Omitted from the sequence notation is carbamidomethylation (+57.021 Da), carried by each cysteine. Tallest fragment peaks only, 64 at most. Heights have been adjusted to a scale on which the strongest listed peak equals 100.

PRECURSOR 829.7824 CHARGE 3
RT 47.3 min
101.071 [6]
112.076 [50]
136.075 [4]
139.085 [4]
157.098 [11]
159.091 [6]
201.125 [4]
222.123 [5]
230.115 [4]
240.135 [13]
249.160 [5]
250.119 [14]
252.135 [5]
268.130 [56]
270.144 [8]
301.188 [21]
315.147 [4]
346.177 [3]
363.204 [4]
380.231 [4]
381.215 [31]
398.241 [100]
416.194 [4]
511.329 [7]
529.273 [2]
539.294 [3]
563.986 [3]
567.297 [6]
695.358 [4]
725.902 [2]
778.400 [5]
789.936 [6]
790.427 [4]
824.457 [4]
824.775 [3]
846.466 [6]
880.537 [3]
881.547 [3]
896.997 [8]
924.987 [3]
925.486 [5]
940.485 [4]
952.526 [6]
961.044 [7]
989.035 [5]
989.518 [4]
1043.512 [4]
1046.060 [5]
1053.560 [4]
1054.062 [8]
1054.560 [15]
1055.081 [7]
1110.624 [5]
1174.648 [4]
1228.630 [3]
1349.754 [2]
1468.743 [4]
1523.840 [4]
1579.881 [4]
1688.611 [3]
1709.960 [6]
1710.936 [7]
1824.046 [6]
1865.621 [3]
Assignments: 301.188 [y3], 398.241 [y4], 511.329 [y5], 880.537 [y8], 1349.754 [y12], 725.902 [y13++], 789.936 [y14++], 846.466 [y15++], 896.997 [y16++], 961.044 [y17++], 1054.062 [y18++], 1110.624 [y19++], 1174.648 [y20++], 268.130 [b2], 381.215 [b3], 567.297 [b4], 695.358 [b5], 924.987 [b15++], 380.231 [y4-H2O], 952.526 [y17-NH3++], 250.119 [b2-H2O], 363.204 [b3-H2O], 778.400 [b6-H2O], 112.076 [a1], 240.135 [a2], 230.115 [int. QT], 252.135 [int. PPG], 315.147 [int. WQ], 416.194 [int. WQT], 101.071 [imm(Q)], 159.091 [imm(W)], 881.547 [y8 isotope], 925.486 [b15++ isotope], 1054.560 [y18++ isotope]
Candidate peptides: {"[+42.0106]-PQLWQTIQTQGHFQLQLPPGK": "99%"}
Modifications: acetylation on the N-terminus; Calculated monoisotopic mass: 2486.3070 Da; Precursor mass error: +7.4 ppm; Intensity explained: 76%; Protein: Thyroglobulin (TG, P01266); Protein positions: 1284-1304; Organism: Homo sapiens

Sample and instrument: Sample species: Homo sapiens. The proteins were cleaved with trypsin. Precursors were fragmented using HCD.